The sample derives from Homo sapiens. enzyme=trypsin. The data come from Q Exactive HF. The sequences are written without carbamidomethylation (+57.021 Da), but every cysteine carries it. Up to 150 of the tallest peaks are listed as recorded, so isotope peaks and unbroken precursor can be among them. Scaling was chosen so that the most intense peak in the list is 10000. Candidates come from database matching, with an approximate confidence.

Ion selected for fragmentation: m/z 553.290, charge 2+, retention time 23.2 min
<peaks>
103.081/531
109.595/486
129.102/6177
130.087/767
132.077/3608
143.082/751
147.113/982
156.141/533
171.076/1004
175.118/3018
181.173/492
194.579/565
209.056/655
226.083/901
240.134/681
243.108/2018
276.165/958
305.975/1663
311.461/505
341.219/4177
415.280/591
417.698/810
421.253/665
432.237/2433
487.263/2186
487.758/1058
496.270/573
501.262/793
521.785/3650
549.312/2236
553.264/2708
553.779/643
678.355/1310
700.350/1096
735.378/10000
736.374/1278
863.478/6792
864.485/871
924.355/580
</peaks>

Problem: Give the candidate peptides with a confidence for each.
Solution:
1. NQKGEQVFR - very strong

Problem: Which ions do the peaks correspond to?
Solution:
y1 175.118
b2-NH3 226.083
b2 243.108
y3 421.253
y7++ 432.237
y8-H2O++ 487.263
y8-NH3++ 487.758
y8++ 496.270
y4 549.312
y5 678.355
y6 735.378
y7 863.478
y7 isotope 864.485

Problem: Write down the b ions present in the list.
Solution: b2.